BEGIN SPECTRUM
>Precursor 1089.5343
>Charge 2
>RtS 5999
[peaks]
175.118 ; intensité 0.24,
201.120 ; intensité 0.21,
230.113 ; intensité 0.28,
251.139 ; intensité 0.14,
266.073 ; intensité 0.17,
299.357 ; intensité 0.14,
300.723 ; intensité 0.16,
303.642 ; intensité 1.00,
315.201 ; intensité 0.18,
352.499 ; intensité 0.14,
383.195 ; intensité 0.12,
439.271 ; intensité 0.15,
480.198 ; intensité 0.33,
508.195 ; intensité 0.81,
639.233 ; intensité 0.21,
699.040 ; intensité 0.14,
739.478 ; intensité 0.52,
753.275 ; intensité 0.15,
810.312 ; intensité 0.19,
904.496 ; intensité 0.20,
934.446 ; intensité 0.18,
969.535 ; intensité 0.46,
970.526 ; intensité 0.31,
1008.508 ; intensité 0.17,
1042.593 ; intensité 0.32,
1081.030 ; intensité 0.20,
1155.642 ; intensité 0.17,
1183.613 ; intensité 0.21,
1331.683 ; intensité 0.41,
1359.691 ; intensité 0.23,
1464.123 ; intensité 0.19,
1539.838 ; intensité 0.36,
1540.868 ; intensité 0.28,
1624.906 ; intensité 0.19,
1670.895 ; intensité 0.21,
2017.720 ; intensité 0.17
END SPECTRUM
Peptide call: C(+57.02)N(-17.03)LHMNGNVITSDQPILLR
Confidence: 40%
Other contenders: none
Neutral mass: 2177.054 Da
Annotation: 175.118 is y1 | 739.478 is y6 | 1042.593 is y9 | 1539.838 is y14 | 1670.895 is y15 | 508.195 is b4 | 639.233 is b5 | 753.275 is b6 | 810.312 is b7 | 480.198 is a4 | 1081.030 is precursor-NH3 2+

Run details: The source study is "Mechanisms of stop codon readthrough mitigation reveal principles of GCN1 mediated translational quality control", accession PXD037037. Species in the dataset: Caenorhabditis elegans and Homo sapiens. The proteins were cleaved with trypsin. Mass spectrometer Q Exactive HF, fragmentation HCD.